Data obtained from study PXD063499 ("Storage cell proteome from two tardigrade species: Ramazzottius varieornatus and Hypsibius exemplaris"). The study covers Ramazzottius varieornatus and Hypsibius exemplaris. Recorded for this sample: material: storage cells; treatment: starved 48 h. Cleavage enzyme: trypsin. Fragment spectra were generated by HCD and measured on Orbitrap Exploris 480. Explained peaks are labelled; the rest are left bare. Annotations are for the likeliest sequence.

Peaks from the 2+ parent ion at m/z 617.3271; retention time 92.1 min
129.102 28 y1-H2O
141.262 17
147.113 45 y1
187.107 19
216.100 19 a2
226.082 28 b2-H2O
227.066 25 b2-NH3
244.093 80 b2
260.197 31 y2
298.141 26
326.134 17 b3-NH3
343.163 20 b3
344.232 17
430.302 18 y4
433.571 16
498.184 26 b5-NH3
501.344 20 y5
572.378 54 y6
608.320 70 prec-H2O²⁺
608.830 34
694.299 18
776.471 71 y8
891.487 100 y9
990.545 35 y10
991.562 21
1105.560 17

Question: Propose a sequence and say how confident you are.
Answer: {"QDVDGFAAGLLK": "near certain"}